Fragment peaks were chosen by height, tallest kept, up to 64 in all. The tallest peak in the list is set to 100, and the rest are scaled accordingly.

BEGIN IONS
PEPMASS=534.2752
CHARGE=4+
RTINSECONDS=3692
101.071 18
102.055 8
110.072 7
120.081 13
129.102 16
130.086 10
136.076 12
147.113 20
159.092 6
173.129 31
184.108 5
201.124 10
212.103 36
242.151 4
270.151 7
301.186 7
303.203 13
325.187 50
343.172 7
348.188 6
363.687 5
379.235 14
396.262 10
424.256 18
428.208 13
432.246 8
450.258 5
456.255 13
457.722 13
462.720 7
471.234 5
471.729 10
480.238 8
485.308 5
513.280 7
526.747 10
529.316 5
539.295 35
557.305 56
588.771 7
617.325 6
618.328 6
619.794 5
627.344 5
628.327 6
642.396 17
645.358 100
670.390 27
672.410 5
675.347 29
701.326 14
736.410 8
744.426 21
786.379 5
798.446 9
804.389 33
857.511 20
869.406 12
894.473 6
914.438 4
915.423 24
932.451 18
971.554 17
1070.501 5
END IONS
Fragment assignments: 147.113 [y1]; 173.129 [y3++]; 736.410 [y6]; 894.473 [y8]; 450.258 [b4]; 363.687 [b6++]; 428.208 [b7++]; 471.729 [b8++]; 1070.501 [b9]; 129.102 [y1-H2O]; 130.086 [y1-NH3]; 672.410 [y6-CH4SO]; 432.246 [b4-H2O]; 462.720 [b8-H2O++]; 526.747 [b9-H2O++]; 101.071 [imm Q]; 102.055 [imm E]; 110.072 [imm H]; 120.081 [imm F]
ID: RGHVFEESQVAGTPM(ox)FVVK
P(correct): 99%
Mods: oxidation on M15
Theoretical neutral mass: 2133.0677 Da
Mass error: +1.9 ppm
Bonds covered: 9 of 18
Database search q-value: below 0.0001
Protein match: Elongation factor 2 (Eef2, P58252)
Residues: 767-785
Neutral mass: 2133.072 Da
Order not fixed by the main ion series: R1-V4, F5-E6, V10-A11, G12-T13, P14-F16
Likely co-fragmented peptide: RGEITIQEGWEGVK, charge 3, m/z 534.61; its peaks: 303.203 [y3]; 343.172 [b3]; 456.255 [b4]; 557.305 [b5]; 618.328 [y5]; 670.390 [b6]; 675.347 [y6]; 798.446 [b7]; 804.389 [y7]; 932.451 [y8]

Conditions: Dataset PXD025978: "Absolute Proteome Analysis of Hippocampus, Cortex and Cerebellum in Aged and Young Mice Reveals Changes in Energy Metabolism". The sample was obtained from Mus musculus. Sample details: strain: C57BL/10J; extract: SDS lysate, MED FASP LysC and trypsin digest. The digestion used trypsin. Acquisition details: instrument Q Exactive HF, fragmentation HCD.